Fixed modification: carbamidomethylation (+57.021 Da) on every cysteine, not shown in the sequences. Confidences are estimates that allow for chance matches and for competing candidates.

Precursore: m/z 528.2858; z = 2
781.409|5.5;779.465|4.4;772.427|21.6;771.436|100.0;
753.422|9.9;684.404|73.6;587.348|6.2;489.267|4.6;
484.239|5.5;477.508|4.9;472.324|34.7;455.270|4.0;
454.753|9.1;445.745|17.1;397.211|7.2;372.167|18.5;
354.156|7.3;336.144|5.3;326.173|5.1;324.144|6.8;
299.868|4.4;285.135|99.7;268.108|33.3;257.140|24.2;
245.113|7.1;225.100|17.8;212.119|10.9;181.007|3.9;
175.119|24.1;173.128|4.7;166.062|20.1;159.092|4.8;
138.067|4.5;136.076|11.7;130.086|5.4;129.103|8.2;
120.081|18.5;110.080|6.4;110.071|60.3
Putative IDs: {"FHSPDLAIR": "confident, 99%"}
Formula: C48H74N14O13
Theoretical neutral mass: 1054.5560 Da
Precursor mass error: +1.0 ppm
Explained intensity: 74%
Backbone bonds with an ion: 6 of 8
Taxon: Homo sapiens
Termini: one end was not made by the enzyme
Stretches of unproven order: L6-I8
Fragment annotation: 110.071 = H immonium | 120.081 = F immonium | 175.119 = y(1) | 225.100 = internal-HS | 257.140 = a(2) | 285.135 = b(2) | 326.173 = internal-PDL | 354.156 = b(3)-H2O | 372.167 = b(3) | 397.211 = internal-PDLA | 445.745 = y(8)-H2O++ | 454.753 = y(8)++ | 472.324 = y(4) | 587.348 = y(5) | 684.404 = y(6) | 753.422 = y(7)-H2O | 771.436 = y(7)

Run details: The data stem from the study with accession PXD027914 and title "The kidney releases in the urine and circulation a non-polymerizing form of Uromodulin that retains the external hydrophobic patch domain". The sample was taken from Homo sapiens. Experimental condition: material: urine; method: Orbitrap Exploris 480, FAIMS 3 compensation voltages, 180 min gradient. The enzyme used for digestion was trypsin. Fragmentation was carried out by HCD.